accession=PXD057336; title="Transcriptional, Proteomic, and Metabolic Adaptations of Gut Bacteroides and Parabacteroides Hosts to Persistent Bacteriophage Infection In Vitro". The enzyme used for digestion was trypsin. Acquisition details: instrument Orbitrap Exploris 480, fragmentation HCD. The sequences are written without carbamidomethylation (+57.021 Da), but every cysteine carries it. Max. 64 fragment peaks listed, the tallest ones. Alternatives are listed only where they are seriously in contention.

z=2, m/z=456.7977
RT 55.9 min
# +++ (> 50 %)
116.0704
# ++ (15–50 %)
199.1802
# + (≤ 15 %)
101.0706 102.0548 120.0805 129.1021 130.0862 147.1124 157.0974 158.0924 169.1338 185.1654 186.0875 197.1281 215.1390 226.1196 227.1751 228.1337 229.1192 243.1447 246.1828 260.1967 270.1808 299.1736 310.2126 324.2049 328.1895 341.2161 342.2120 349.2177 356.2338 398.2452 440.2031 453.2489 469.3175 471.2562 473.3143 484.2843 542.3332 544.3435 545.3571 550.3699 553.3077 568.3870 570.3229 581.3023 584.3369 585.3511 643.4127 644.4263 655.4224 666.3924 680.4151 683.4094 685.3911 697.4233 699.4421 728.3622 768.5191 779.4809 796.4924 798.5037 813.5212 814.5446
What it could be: {"VGLVAGAVVK": "99%"}
Modified residues: none; Chemical formula: C42H77N11O11; Calculated mass: 911.5804 Da; Mass error: +0.5 ppm; Backbone bonds with an ion: 7 of 9; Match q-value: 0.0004; Order not fixed by the main ion series: G6-V8
Peak annotations:
y6+: 544.3435
y7+: 643.4127
y9-NH3+: 796.4924
y9+: 813.5212
a2+: 129.1021
b3+: 270.1808
y1+: 147.1124
b2+: 157.0974
y5+: 473.3143
y2+: 246.1828
y1-NH3+: 130.0862